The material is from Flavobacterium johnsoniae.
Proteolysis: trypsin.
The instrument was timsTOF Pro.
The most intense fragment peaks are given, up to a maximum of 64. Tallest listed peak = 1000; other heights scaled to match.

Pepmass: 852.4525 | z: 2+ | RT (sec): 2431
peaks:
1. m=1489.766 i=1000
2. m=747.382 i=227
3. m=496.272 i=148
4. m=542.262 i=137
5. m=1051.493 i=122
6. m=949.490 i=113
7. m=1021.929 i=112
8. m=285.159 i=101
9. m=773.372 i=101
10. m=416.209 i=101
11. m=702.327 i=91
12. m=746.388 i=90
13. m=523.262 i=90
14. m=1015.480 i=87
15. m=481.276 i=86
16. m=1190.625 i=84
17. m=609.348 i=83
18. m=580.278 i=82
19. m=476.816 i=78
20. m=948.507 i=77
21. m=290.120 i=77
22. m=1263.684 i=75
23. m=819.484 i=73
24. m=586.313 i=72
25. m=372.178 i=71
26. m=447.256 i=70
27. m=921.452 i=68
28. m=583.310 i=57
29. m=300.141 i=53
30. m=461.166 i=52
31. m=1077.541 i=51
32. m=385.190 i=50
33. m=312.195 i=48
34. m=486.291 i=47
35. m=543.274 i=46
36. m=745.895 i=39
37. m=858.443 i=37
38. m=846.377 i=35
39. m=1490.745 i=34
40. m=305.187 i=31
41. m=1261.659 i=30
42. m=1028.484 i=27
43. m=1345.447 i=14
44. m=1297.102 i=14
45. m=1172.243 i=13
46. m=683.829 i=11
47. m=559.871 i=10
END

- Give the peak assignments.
  305.19 (y3), 447.26 (y5), 948.51 (y10), 1077.54 (y11), 1190.63 (y12), 1261.66 (y13), 1489.77 (y15), 312.20 (b3), 609.35 (b6-H2O), 300.14 (int PMA), 372.18 (int IEE), 542.26 (int PMAIE)

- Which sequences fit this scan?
  TIPMAIEESSVVAAASK
How sure: 99%

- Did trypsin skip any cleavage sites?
  Missed cleavages: none.

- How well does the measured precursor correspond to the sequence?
  Calculation gives m/z 852.4478, hence an error of +5.5 ppm.